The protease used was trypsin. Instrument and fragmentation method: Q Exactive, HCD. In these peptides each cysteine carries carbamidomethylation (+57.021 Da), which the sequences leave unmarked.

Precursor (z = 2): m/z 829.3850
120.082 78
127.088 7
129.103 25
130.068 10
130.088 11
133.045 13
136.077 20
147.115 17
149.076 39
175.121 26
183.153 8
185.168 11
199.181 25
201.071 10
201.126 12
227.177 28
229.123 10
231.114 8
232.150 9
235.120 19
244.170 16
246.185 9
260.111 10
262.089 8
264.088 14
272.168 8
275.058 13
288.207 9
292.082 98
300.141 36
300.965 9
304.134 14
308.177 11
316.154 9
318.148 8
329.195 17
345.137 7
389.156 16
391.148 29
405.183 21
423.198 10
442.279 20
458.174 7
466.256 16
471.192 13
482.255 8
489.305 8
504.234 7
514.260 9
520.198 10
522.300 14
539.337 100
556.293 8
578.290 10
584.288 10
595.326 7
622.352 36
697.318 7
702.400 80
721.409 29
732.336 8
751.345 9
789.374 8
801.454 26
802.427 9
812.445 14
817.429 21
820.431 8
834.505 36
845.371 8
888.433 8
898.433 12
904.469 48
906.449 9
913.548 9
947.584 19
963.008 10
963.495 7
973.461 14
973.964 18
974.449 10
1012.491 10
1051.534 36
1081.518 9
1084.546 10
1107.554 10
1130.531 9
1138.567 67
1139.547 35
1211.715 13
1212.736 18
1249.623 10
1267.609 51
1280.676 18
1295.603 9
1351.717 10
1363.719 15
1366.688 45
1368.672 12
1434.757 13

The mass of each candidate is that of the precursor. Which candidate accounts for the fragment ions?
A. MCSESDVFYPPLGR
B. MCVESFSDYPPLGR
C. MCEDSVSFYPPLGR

Chosen: B (MCVESFSDYPPLGR). Match counts for b and y ions: 6 for A, 13 for B and 6 for C.

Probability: 99%
Fragment assignments:
120.082 → immonium F
133.045 → immonium C(cam)
136.077 → immonium Y
175.121 → y1+
201.126 → internal VE-CO
229.123 → internal VE
260.111 → internal CV
264.088 → a2+
292.082 → b2+
316.154 → internal VES
389.156 → internal CVE
391.148 → b3+
442.279 → y4+
520.198 → b4+
539.337 → y5+
702.400 → y6+
817.429 → y7+
904.469 → y8+
1051.534 → y9+
1138.567 → y10+
1267.609 → y11+
1366.688 → y12+